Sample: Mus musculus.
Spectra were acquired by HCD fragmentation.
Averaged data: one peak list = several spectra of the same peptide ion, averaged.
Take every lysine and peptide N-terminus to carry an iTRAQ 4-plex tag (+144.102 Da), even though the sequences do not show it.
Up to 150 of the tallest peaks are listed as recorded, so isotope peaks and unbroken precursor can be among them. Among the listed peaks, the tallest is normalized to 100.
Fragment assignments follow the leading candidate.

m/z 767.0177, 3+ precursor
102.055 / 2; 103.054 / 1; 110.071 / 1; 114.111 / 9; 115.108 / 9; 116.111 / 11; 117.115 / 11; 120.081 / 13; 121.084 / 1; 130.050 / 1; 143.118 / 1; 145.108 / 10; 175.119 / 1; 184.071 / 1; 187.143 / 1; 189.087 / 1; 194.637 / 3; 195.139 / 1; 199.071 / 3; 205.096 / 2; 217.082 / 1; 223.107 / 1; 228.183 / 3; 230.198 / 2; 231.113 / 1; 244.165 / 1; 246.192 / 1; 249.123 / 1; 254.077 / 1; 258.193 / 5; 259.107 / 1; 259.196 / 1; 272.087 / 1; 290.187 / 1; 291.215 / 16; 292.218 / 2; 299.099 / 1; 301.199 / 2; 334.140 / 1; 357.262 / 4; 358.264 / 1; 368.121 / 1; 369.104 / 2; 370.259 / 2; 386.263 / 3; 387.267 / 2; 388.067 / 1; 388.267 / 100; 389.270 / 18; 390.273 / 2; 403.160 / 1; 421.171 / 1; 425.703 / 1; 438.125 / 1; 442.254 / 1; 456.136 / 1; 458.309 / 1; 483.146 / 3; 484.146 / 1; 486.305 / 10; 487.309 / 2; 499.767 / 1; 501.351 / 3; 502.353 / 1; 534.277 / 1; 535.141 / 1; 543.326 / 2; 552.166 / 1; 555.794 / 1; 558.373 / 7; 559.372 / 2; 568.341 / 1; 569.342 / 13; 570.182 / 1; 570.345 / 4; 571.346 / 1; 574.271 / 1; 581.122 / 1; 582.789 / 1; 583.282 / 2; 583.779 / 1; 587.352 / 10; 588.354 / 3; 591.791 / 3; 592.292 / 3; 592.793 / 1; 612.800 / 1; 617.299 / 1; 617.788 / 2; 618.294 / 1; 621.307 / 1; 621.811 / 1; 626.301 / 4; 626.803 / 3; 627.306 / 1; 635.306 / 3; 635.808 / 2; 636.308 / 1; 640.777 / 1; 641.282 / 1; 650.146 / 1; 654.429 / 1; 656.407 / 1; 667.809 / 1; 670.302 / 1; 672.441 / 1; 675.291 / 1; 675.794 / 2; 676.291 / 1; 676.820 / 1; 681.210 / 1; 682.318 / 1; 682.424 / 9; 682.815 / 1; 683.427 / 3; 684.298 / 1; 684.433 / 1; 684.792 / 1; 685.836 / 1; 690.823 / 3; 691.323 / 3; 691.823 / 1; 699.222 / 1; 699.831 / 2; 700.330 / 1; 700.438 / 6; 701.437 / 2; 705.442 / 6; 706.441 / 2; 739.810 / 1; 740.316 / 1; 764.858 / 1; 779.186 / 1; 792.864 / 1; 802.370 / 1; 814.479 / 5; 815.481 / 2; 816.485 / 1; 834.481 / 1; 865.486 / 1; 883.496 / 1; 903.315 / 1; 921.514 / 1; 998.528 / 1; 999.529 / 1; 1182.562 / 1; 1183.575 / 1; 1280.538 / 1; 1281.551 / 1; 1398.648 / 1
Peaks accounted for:
y1 +K 291.215
y2 +P 388.267
y2++ 194.637
y3 +I 501.351
y4 +G 558.373
y5 +F 705.442
y6 +E 834.481
y7 +S 921.514
b1 +I 258.193
b2 +V 357.262
b3 +E 486.305
b4 +T 587.352
b5 +I 700.438
b6 +N 814.479
y2-H2O 370.259
b4-H2O 569.342
b5-H2O 682.424
b7-H3PO4 883.496
b8-H3PO4 998.528
a1 230.198
a3 458.309
a5 672.441
int. SE-CO 189.087
int. SE-H2O 199.071
int. FG 205.096
int. SE 217.082
int. EFG 334.140
int. SEFG 421.171
Imm-E 102.055
Imm-F 120.081
intact tag 145.108
reporter ion 114.111
reporter ion 115.108
reporter ion 116.111
reporter ion 117.115
Imm-F isotope 121.084
y2++ isotope 195.139
b1 isotope 259.196
y1 isotope 292.218
b2 isotope 358.264
y2 isotope 389.270
y2 2nd isotope 390.273
b3 isotope 487.309
y3 isotope 502.353
y4 isotope 559.372
b4-H2O isotope 570.345
b4-H2O 2nd isotope 571.346
b4 isotope 588.354
b5-H2O isotope 683.427
b5-H2O 2nd isotope 684.433
b5 isotope 701.437
y5 isotope 706.441
b6 isotope 815.481
b6 2nd isotope 816.485
b8-H3PO4 isotope 999.529
Putative peptide: IVETINS(+79.97)DS(+79.97)DSEFGIPK
Match probability: 0.75
Runners-up: IVETINS(+79.97)DSDS(+79.97)EFGIPK (0.15); IVETINSDS(+79.97)DS(+79.97)EFGIPK (0.05)
These differ only in where the modification sits.
Protein: DNA topoisomerase 2-beta (Top2b, Q64511)
Organism: Mus musculus